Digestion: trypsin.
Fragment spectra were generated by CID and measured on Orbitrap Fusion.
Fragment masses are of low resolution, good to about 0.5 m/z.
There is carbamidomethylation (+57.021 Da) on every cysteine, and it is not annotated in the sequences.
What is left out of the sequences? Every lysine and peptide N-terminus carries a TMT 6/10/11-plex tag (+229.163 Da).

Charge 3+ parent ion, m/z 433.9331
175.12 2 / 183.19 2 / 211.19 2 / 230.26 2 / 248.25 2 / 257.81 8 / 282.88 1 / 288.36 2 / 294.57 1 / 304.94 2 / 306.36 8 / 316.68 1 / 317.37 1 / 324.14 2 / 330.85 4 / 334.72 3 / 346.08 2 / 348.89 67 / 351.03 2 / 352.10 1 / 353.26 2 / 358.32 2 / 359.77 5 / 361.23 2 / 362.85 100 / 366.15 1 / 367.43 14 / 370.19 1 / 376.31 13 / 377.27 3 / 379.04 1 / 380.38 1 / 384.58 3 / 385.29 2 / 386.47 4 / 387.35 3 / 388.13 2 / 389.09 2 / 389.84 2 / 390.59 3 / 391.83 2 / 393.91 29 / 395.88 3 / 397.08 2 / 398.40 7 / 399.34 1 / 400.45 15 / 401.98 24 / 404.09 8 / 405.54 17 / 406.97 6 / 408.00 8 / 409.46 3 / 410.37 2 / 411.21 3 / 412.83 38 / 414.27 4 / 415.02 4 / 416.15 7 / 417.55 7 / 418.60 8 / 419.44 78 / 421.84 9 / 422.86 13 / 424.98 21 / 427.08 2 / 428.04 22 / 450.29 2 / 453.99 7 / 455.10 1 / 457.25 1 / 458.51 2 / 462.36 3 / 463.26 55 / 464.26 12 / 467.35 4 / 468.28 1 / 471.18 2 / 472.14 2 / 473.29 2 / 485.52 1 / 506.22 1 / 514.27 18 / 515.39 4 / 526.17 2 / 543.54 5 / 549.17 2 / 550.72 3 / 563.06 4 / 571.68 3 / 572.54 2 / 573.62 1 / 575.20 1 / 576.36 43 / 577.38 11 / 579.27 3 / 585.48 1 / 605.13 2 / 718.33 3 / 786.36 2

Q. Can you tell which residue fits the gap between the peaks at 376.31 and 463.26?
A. gap=86.95; residue=serine (S); residue mass=87.03

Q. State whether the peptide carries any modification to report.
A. Yes, the following: oxidation on M2.

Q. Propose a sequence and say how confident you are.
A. HM(+15.99)PLLSK
Posterior probability: 0.98

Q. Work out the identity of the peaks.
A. 257.81 b2++, 362.85 b4++, 376.31 y1, 377.27 y1 isotope, 393.91 y5++, 419.44 b5++, 428.04 parent-H2O+++, 463.26 y2, 464.26 y2 isotope, 467.35 y6++, 514.27 b2, 515.39 b2 isotope, 576.36 y3, 577.38 y3 isotope

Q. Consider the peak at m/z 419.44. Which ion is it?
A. The signal at m/z 419.44 is annotated b5++: the first 5 residues (HMPLL), charge 2+.

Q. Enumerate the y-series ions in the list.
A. y1, y2, y3, y5 and y6.

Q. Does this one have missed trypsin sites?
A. Missed sites: 0.